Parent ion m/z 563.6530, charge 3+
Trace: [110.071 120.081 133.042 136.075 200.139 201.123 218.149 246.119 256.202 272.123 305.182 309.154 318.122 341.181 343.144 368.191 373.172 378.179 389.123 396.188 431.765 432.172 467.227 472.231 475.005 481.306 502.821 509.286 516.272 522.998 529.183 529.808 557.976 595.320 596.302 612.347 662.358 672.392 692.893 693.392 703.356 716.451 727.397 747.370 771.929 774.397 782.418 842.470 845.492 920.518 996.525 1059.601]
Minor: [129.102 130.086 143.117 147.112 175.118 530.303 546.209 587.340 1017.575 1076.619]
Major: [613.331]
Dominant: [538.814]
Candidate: RPRPLLEVDPPNSAK
P(correct): 99%
Share of listed intensity explained: 68% | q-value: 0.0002 | Residues whose order the peaks leave open: R1-E7, P11-N12
Identified fragments: 129.10 = y1-H2O | 130.09 = y1-NH3 | 147.11 = y1 | 200.14 = y2-H2O | 201.12 = y2-NH3 | 218.15 = y2 | 305.18 = y3 | 309.15 = PPN internal | 396.19 = PPNS internal | 431.77 = b7++ | 467.23 = PPNSA internal | 481.31 = b8++ | 516.27 = y5 | 529.81 = b9-H2O++ | 530.30 = b9-NH3++ | 538.81 = b9++ | 557.98 = prec-NH3+++ | 587.34 = b10++ | 595.32 = y6-H2O | 596.30 = y6-NH3 | 613.33 = y6 | 692.89 = b12++ | 693.39 = b12++ isotope | 716.45 = b6-NH3 | 727.40 = b13-H2O++ | 771.93 = b14++ | 845.49 = b7-NH3 | 1059.60 = b9-NH3 | 1076.62 = b9

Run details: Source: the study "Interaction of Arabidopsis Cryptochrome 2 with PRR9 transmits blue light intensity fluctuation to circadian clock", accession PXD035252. organism=Arabidopsis thaliana. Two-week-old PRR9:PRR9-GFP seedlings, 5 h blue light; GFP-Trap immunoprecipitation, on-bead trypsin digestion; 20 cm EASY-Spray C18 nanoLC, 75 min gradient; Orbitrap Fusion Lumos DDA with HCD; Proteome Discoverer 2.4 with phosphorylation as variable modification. Experimental condition: genotype: PRR9:PRR9-GFP transgenic; material: seedlings; treatment: blue light 40 µmol m-2 s-1; time: 5 h blue light from ZT0 (ZT5); medium: MS medium with 3% sucrose; extract: GFP-Trap immunoprecipitation of PRR9-GFP, on-bead trypsin digest. Digest: trypsin. These are HCD spectra acquired on Orbitrap Fusion Lumos.